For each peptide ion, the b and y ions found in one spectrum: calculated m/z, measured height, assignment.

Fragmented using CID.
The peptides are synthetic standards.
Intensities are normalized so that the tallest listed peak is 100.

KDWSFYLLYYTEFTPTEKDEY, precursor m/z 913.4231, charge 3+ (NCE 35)
1. 311.124 | 1 = y2
2. 342.148 | 1 = y5 2+
3. 414.190 | 1 = b6 2+
4. 426.151 | 2 = y3
5. 441.198 | 2 = y7 2+
6. 470.732 | 1 = b7 2+
7. 517.241 | 1 = b4
8. 527.274 | 1 = b8 2+
9. 554.246 | 4 = y4
10. 565.256 | 1 = y9 2+
11. 608.805 | 3 = b9 2+
12. 664.309 | 2 = b5
13. 680.301 | 1 = y11 2+
14. 683.288 | 2 = y5
15. 690.337 | 3 = b10 2+
16. 740.861 | 3 = b11 2+
17. 784.336 | 2 = y6
18. 805.382 | 10 = b12 2+
19. 827.372 | 2 = b6
20. 843.365 | 10 = y13 2+
21. 878.917 | 7 = b13 2+
22. 881.389 | 32 = y7
23. 899.907 | 2 = y14 2+
24. 929.440 | 21 = b14 2+
25. 940.456 | 5 = b7
26. 956.449 | 2 = y15 2+
27. 977.967 | 1 = b15 2+
28. 982.436 | 9 = y8
29. 1028.491 | 6 = b16 2+
30. 1053.540 | 4 = b8
31. 1093.012 | 13 = b17 2+
32. 1111.514 | 2 = y17 2+
33. 1129.505 | 4 = y9
34. 1155.030 | 1 = y18 2+
35. 1157.059 | 6 = b18 2+
36. 1216.604 | 5 = b9
37. 1248.070 | 2 = y19 2+
38. 1258.547 | 2 = y10
39. 1279.094 | 100 = b20 2+
40. 1305.584 | 1 = y20 2+
41. 1359.595 | 1 = y11
42. 1480.715 | 1 = b11
43. 1609.757 | 1 = b12
44. 1857.873 | 1 = b14

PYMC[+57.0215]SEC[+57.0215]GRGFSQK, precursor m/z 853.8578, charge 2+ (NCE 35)
1. 261.123 | 17 = b2
2. 275.171 | 3 = y2
3. 362.203 | 12 = y3
4. 390.212 | 1 = y7 2+
5. 392.164 | 9 = b3
6. 470.227 | 1 = y8 2+
7. 509.272 | 3 = y4
8. 552.195 | 10 = b4
9. 566.293 | 20 = y5
10. 571.215 | 3 = b9 2+
11. 578.264 | 3 = y10 2+
12. 599.726 | 2 = b10 2+
13. 639.227 | 3 = b5
14. 658.280 | 18 = y11 2+
15. 673.260 | 6 = b11 2+
16. 716.776 | 11 = b12 2+
17. 722.394 | 6 = y6
18. 723.800 | 100 = y12 2+
19. 768.269 | 13 = b6
20. 779.416 | 28 = y7
21. 780.805 | 27 = b13 2+
22. 805.331 | 47 = y13 2+
23. 928.300 | 3 = b7
24. 939.447 | 45 = y8
25. 985.321 | 1 = b8
26. 1068.489 | 18 = y9
27. 1141.422 | 23 = b9
28. 1155.521 | 39 = y10
29. 1198.444 | 6 = b10
30. 1315.552 | 34 = y11
31. 1345.512 | 26 = b11
32. 1432.544 | 12 = b12
33. 1446.592 | 17 = y12
34. 1560.603 | 7 = b13
35. 1609.656 | 1 = y13

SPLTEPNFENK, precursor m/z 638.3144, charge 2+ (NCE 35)
1. 185.092 | 1 = b2
2. 261.156 | 5 = y2
3. 298.176 | 9 = b3
4. 326.158 | 2 = y5 2+
5. 374.685 | 1 = y6 2+
6. 390.198 | 3 = y3
7. 399.224 | 10 = b4
8. 439.206 | 1 = y7 2+
9. 489.730 | 1 = y8 2+
10. 528.266 | 25 = b5
11. 537.267 | 9 = y4
12. 546.272 | 10 = y9 2+
13. 594.798 | 16 = y10 2+
14. 625.319 | 1 = b6
15. 651.310 | 1 = y5
16. 739.362 | 2 = b7
17. 748.362 | 100 = y6
18. 877.405 | 36 = y7
19. 886.430 | 4 = b8
20. 978.453 | 49 = y8
21. 1015.473 | 8 = b9
22. 1091.537 | 13 = y9
23. 1129.516 | 2 = b10
24. 1188.589 | 1 = y10

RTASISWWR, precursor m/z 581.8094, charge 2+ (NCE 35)
1. 175.119 | 23 = y1
2. 258.156 | 3 = b2
3. 265.158 | 1 = b5 2+
4. 329.193 | 4 = b3
5. 361.198 | 9 = y2
6. 374.200 | 1 = y5 2+
7. 401.714 | 2 = b7 2+
8. 416.225 | 8 = b4
9. 453.235 | 1 = y7 2+
10. 494.754 | 6 = b8 2+
11. 529.309 | 29 = b5
12. 547.278 | 8 = y3
13. 616.341 | 30 = b6
14. 634.310 | 20 = y4
15. 747.394 | 10 = y5
16. 802.421 | 100 = b7
17. 834.426 | 15 = y6
18. 905.463 | 38 = y7
19. 988.500 | 89 = b8
20. 1006.510 | 90 = y8

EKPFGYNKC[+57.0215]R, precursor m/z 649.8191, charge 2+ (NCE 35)
1. 258.145 | 2 = b2
2. 280.147 | 1 = b5 2+
3. 335.150 | 2 = y2
4. 355.198 | 1 = b3
5. 399.190 | 1 = y6 2+
6. 418.701 | 2 = b7 2+
7. 463.245 | 2 = y3
8. 472.724 | 1 = y7 2+
9. 482.748 | 1 = b8 2+
10. 502.266 | 2 = b4
11. 521.250 | 100 = y8 2+
12. 559.287 | 2 = b5
13. 577.287 | 7 = y4
14. 585.298 | 20 = y9 2+
15. 722.351 | 1 = b6
16. 740.351 | 4 = y5
17. 797.372 | 11 = y6
18. 836.394 | 2 = b7
19. 944.441 | 4 = y7
20. 964.489 | 2 = b8
21. 1041.493 | 37 = y8
22. 1124.519 | 17 = b9
23. 1169.588 | 1 = y9